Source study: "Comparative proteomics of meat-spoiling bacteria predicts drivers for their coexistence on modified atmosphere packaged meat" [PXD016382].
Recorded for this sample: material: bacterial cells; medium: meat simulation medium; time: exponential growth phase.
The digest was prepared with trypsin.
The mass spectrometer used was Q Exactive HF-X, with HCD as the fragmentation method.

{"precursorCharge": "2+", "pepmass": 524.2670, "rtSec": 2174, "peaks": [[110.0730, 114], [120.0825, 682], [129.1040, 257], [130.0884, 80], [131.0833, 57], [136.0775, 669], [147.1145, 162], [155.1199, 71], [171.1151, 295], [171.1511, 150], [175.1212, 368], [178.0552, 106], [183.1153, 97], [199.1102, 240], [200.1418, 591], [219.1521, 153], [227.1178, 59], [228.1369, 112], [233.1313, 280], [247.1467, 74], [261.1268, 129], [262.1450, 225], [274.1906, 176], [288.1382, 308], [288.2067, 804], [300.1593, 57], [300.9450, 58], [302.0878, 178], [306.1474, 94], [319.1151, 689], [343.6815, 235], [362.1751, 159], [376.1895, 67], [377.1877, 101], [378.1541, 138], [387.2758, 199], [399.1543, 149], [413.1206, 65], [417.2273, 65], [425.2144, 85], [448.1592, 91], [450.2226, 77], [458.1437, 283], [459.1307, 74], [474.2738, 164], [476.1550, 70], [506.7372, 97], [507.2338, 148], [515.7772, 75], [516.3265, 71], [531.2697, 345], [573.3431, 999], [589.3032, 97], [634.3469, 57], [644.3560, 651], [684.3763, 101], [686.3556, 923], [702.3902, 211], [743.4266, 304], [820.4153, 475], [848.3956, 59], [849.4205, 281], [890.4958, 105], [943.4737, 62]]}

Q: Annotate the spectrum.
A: 175.1212 y1, 288.2067 y2, 474.2738 y4, 589.3032 y5, 686.3556 y6, 343.6815 y6^2, 849.4205 y7, 425.2144 y7^2, 199.1102 b2, 362.1751 b3, 171.1151 a2, 300.1593 internal-ADI, 399.1543 internal-PDAD, 136.0775 imm Y

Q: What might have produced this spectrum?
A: TPYPDADIR
Match confidence: near certain
Probable co-eluting peptide: GTFVINQNR/2 at m/z 524.79, with 306.1474 b3, 417.2273 y3, 531.2697 y4, 644.3560 y5, 743.4266 y6, 890.4958 y7